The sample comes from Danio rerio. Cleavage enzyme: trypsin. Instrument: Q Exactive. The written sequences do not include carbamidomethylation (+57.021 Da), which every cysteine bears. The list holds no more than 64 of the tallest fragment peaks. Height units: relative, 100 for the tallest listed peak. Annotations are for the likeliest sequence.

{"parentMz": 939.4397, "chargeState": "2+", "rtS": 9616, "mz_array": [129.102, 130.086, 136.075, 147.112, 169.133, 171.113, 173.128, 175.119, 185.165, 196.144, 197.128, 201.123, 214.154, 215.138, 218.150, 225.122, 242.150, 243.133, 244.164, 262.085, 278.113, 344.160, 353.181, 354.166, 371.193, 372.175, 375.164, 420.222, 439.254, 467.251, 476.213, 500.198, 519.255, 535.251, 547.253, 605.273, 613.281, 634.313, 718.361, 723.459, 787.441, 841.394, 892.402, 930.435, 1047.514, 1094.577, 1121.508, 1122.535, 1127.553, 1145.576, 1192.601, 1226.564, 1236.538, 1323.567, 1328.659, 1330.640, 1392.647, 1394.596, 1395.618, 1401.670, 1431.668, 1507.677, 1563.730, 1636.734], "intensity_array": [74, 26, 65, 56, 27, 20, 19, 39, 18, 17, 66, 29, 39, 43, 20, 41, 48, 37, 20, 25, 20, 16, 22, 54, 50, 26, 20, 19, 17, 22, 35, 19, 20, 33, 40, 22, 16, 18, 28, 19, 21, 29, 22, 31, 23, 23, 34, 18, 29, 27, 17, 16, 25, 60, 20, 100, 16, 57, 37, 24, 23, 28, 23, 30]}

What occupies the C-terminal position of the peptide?
Lysine (K)

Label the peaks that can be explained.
{"y1-H2O": 129.10, "y1-NH3": 130.09, "y1": 147.11, "a2": 214.15, "b2-NH3": 225.12, "b2": 242.15, "b3-H2O": 353.18, "b3-NH3": 354.17, "b3": 371.19, "y3": 420.22, "b4-NH3": 467.25, "y4": 535.25, "y5": 634.31, "b8-NH3": 841.39, "y7": 892.40, "prec-H2O²⁺": 930.44, "y9": 1121.51, "b11-H2O": 1226.56, "y10": 1236.54, "y11": 1323.57, "y12": 1394.60, "y13": 1507.68, "y14": 1636.73}

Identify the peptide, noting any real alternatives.
  QLELASDTQEEVDSWK [0.99]

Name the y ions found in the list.
y1, y3, y4, y5, y7, y9, y10, y11, y12, y13 and y14.

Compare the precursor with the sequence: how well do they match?
With a calculated m/z of 939.4418, the error comes to -2.2 ppm.

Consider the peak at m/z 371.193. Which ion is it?
It is b3 at m/z 371.193: the first 3 residues (QLE), charge 1+.